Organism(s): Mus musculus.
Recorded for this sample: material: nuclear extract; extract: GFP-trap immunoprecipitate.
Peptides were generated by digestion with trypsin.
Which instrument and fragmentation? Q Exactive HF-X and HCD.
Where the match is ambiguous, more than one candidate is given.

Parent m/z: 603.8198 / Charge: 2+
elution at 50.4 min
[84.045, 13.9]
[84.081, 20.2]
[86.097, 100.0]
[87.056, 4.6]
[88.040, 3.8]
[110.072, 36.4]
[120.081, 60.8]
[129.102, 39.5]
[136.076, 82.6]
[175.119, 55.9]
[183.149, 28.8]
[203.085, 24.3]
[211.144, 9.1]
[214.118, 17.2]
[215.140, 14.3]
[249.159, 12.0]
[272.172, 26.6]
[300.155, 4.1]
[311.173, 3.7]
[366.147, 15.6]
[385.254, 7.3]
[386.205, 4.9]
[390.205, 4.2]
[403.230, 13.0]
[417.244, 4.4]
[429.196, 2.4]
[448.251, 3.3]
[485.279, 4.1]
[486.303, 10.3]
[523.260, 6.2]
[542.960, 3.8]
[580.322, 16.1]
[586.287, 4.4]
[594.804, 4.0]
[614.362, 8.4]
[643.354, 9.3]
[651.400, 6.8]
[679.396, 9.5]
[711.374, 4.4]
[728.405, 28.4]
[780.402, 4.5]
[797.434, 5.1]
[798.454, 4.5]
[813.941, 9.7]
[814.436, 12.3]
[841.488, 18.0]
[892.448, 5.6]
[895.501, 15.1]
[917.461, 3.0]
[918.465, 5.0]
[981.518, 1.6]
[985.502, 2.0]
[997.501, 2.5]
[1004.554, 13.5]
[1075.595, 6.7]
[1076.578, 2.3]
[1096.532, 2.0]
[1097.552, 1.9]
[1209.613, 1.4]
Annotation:
84.05  imm Q-NH3
86.10  imm L/I
87.06  imm N
136.08  imm Y
175.12  y1
183.15  int. LP-CO
203.09  b2
211.14  int. LP
215.14  int. TL
272.17  y2
366.15  b3
385.25  y3
486.30  y4
614.36  y5
711.37  y6-NH3
728.41  y6
841.49  y7
917.46  b8-H2O
1004.55  y8
1075.60  y9
Leading candidate: MAYLNQTLPR
Est. probability: 0.99
Could also be: nothing close
Molecular formula: C53H87N15O15S; Theoretical neutral mass: 1205.6227 Da; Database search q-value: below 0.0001; Protein's organism: Mus musculus; Order taken from the database: none